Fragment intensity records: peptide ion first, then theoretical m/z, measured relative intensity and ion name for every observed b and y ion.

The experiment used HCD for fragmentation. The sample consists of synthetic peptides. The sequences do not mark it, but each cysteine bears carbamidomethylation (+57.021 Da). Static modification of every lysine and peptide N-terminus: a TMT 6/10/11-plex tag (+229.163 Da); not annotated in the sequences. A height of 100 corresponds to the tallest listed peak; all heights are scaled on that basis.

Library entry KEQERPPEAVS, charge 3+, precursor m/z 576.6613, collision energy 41
peak 106.0499 23 (y1),
peak 205.1183 20 (y2),
peak 294.2177 22 (b1²⁺),
peak 358.7390 28 (b2²⁺),
peak 422.7683 42 (b3²⁺),
peak 487.2896 46 (b4²⁺),
peak 502.2508 5 (y5),
peak 565.3401 29 (b5²⁺),
peak 587.4281 6 (b1),
peak 599.3035 43 (y6),
peak 662.3929 6 (b7²⁺),
peak 726.9142 100 (b8²⁺),
peak 755.4046 20 (y7),
peak 762.4327 43 (b9²⁺),
peak 884.4472 6 (y8),
peak 973.5718 11 (b4),
peak 1012.5058 11 (y9),
peak 1141.5483 9 (y10)

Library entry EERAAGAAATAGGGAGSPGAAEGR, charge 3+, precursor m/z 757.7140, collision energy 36
peak 175.1190 32 (y1),
peak 181.0951 1 (y3²⁺),
peak 232.1404 68 (y2),
peak 322.6819 19 (b3²⁺),
peak 329.1694 22 (y7²⁺),
peak 358.2004 2 (b4²⁺),
peak 359.2128 17 (b1),
peak 361.1830 10 (y3),
peak 393.7190 3 (b5²⁺),
peak 422.2297 14 (b6²⁺),
peak 432.2201 18 (y4),
peak 457.7483 38 (b7²⁺),
peak 488.2554 12 (b2),
peak 493.2668 80 (b8²⁺),
peak 503.2572 15 (y5),
peak 528.7854 64 (b9²⁺),
peak 560.2787 41 (y6),
peak 579.3093 53 (b10²⁺),
peak 614.8278 24 (b11²⁺),
peak 643.3386 39 (b12²⁺),
peak 644.3565 5 (b3),
peak 657.3315 100 (y7),
peak 671.8492 40 (b13²⁺),
peak 700.3600 53 (b14²⁺),
peak 735.8785 21 (b15²⁺),
peak 744.3635 16 (y8),
peak 764.3893 21 (b16²⁺)

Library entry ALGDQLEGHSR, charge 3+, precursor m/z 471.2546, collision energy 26
peak 175.1190 12 (y1),
peak 200.1086 6 (y3²⁺),
peak 228.6193 14 (y4²⁺),
peak 262.1510 9 (y2),
peak 293.1406 14 (y5²⁺),
peak 301.2073 6 (b1),
peak 349.6826 15 (y6²⁺),
peak 399.2099 10 (y3),
peak 413.7119 7 (y7²⁺),
peak 414.2914 15 (b2),
peak 456.2314 79 (y4),
peak 575.8063 4 (b9²⁺),
peak 585.2739 100 (y5),
peak 586.3398 54 (b4),
peak 698.3580 34 (y6),
peak 714.3984 100 (b5),
peak 826.4166 2 (y7),
peak 827.4824 16 (b6),
peak 956.5250 3 (b7),
peak 1013.5465 2 (b8)

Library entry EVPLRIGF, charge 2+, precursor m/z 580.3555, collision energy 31
peak 166.0863 44 (y1),
peak 223.1077 25 (y2),
peak 336.1918 11 (y3),
peak 359.2128 47 (b1),
peak 412.7632 74 (b5²⁺),
peak 458.2812 100 (b2),
peak 469.3052 9 (b6²⁺),
peak 492.2929 5 (y4),
peak 497.8160 27 (b7²⁺),
peak 605.3770 5 (y5),
peak 668.4180 29 (b4),
peak 702.4297 81 (y6),
peak 801.4981 72 (y7)

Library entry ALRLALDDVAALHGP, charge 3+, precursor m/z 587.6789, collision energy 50
peak 116.0706 12 (y1),
peak 173.0921 11 (y2),
peak 285.6999 4 (b3²⁺),
peak 301.2073 6 (b1),
peak 310.1510 4 (y3),
peak 377.7605 2 (b5²⁺),
peak 414.2914 4 (b2),
peak 434.3025 2 (b6²⁺),
peak 491.8160 17 (b7²⁺),
peak 549.3295 100 (b8²⁺),
peak 570.3925 2 (b3),
peak 598.8636 13 (b9²⁺),
peak 634.3822 8 (b10²⁺),
peak 982.6247 4 (b7),
peak 1097.6516 9 (b8),
peak 1196.7201 1 (b9),
peak 1267.7572 1 (b10)

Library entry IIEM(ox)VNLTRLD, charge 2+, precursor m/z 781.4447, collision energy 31
peak 247.1288 8 (y2),
peak 343.2543 100 (b1),
peak 403.2299 9 (y3),
peak 456.3383 41 (b2),
peak 504.2776 9 (y4),
peak 585.3809 40 (b3),
peak 617.3617 9 (y5),
peak 658.3839 74 (b9²⁺),
peak 714.9259 63 (b10²⁺),
peak 731.4046 14 (y6),
peak 732.4163 16 (b4),
peak 830.4730 12 (y7),
peak 831.4847 15 (b5),
peak 945.5276 9 (b6),
peak 977.5084 10 (y8),
peak 1058.6117 6 (b7),
peak 1106.5510 9 (y9),
peak 1219.6351 19 (y10)

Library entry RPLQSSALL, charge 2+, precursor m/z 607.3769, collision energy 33
peak 132.1019 5 (y1),
peak 245.1860 16 (y2),
peak 362.7370 4 (b4²⁺),
peak 386.2713 7 (b1),
peak 406.2530 4 (b5²⁺),
peak 449.7690 20 (b6²⁺),
peak 485.2876 92 (b7²⁺),
peak 541.8296 100 (b8²⁺),
peak 596.4081 1 (b3),
peak 724.4667 2 (b4),
peak 828.4825 1 (y8),
peak 898.5308 3 (b6),
peak 969.5679 13 (b7),
peak 1082.6520 3 (b8)